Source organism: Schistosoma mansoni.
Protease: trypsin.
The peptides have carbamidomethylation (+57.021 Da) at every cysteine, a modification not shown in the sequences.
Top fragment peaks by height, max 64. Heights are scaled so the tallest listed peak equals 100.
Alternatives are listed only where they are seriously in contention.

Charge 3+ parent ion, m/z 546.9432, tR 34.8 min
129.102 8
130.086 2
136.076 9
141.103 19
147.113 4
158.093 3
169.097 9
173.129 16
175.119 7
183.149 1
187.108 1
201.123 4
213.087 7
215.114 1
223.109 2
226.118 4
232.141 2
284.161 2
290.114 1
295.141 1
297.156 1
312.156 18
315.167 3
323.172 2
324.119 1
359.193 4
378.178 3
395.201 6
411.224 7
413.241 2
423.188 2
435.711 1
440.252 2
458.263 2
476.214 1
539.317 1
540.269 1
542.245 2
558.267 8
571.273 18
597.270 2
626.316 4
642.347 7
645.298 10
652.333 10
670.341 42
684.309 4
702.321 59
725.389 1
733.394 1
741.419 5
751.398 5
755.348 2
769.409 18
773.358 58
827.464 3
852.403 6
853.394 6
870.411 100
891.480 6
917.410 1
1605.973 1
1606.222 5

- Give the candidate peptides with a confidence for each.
  KTEPDVVPAGSYYGR
Assignment confidence: 99%

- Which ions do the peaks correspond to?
  - y8, 870.411
- y6, 702.321
- y7, 773.358
- b6, 670.341
- PA-CO internal, 141.103
- b7, 769.409
- b5, 571.273
- PDV internal, 312.156
- b6-H2O, 652.333
- y5, 645.298
- imm(Y), 136.076
- PA internal, 169.097
- y4, 558.267
- y1, 175.119
- PDVV internal, 411.224
- PD internal, 213.087
- a6, 642.347
- y3, 395.201
- y8-H2O, 852.403
- a7, 741.419
- b7-H2O, 751.398
- PAG internal, 226.118
- b3, 359.193
- y6-H2O, 684.309
- y3-NH3, 378.178
- y1-NH3, 158.093
- y7-H2O, 755.348
- y2, 232.141
- y8(2+), 435.711
- PAGSY internal, 476.214
- y2-NH3, 215.114

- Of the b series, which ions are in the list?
  b3, b5, b6 and b7.

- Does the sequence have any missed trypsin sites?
  1 (after K1).